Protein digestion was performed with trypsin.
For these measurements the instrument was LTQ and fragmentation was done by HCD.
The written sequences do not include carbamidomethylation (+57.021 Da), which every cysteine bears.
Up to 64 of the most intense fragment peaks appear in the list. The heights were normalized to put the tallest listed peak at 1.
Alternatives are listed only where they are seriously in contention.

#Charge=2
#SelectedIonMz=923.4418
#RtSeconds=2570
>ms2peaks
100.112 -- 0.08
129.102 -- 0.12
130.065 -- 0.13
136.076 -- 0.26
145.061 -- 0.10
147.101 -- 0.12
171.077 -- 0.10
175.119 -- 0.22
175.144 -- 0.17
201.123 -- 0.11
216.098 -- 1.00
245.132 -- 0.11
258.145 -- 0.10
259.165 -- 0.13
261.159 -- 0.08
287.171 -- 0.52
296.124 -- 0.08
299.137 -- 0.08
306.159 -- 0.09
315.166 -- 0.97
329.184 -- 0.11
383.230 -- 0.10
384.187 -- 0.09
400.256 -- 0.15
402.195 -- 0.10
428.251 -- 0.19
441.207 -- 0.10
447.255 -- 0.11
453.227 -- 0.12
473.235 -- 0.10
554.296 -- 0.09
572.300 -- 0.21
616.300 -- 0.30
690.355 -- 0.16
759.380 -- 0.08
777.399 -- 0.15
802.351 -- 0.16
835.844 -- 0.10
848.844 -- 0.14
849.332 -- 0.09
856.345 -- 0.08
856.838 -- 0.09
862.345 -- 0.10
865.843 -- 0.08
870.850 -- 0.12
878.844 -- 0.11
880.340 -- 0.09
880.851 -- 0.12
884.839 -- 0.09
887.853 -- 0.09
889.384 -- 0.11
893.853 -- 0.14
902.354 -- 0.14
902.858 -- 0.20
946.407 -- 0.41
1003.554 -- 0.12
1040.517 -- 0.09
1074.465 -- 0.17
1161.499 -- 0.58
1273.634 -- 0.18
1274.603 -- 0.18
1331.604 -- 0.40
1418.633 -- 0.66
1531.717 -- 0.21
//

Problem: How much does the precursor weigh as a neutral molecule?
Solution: A neutral mass of 1844.869 Da follows from (m/z − 1.00728) × 2.

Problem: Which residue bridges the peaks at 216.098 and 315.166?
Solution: That is a gap of 99.068, so it matches valine (V) (residue mass 99.068).

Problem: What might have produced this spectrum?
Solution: SGAVISGLSQGSGEYFMR
Conf.: 0.99

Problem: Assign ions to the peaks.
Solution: immonium Y (136.076), b2 (145.061), y1 (175.119), internal-IS (201.123), b3 (216.098), internal-ISG (258.145), a4 (287.171), y2 (306.159), b4 (315.166), internal-LSQ (329.184), a5 (400.256), b5 (428.251), y3 (453.227), b7-H2O (554.296), b7 (572.300), y6 (802.351), y7 (889.384), y8 (946.407), y9 (1074.465), y10 (1161.499), y12 (1331.604), y13 (1418.633), y14 (1531.717)

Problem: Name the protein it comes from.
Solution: Eukaryotic aspartyl protease family protein (F15G16.210, Q9M356), residues 121 to 138; the same sequence is also encoded elsewhere (other genes: 3).